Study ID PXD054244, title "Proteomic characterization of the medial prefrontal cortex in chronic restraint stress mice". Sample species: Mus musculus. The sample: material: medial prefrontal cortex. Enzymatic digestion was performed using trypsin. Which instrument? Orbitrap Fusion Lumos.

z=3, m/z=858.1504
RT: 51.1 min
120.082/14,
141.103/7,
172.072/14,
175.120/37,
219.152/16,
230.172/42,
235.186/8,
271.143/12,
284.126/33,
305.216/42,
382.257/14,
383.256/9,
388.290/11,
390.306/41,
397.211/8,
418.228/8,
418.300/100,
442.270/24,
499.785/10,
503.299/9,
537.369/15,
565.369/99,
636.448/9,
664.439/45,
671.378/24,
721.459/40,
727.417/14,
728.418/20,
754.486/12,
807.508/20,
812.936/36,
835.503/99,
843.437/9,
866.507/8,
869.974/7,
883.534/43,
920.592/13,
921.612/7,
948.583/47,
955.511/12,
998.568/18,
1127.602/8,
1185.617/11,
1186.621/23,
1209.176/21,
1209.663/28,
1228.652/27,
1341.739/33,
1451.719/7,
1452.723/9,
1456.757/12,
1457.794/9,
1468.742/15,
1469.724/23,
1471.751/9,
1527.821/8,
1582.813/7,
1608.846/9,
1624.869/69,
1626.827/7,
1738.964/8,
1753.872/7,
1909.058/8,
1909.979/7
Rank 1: [+304.2071]-LFVGNLPADITEDEFK[+304.2071]R [high]
Molecular formula: C105[13C]14H188N24[15N]4O34
Theoretical neutral mass: 2571.4194 Da
Error: +3.9 ppm
Explained intensity: 72%
Bond coverage: 15 of 16
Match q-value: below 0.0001
Protein match: Splicing factor, proline- and glutamine-rich (Sfpq, Q8VIJ6)
Residues: 291-307
Organism: Mus musculus
Order not fixed by the main ion series: F15-K16
Fragment matches: 120.082 (Imm-F), 172.072 (int(GN)), 175.120 (y1), 271.143 (int(VGN)), 284.126 (int(PAD)), 305.216 (tag ion), 390.306 (a1), 397.211 (int(LPAD)), 418.300 (b1), 442.270 (y4++), 499.785 (y5++), 537.369 (a2), 565.369 (b2), 636.448 (a3), 664.439 (b3), 671.378 (y8++), 721.459 (b4), 754.486 (y3), 807.508 (a5), 812.936 (y11++), 835.503 (b5), 866.507 (y4-NH3), 883.534 (y4), 920.592 (a6), 948.583 (b6), 998.568 (y5), 1127.602 (y6), 1228.652 (y7), 1341.739 (y8), 1456.757 (y9), 1527.821 (y10), 1624.869 (y11)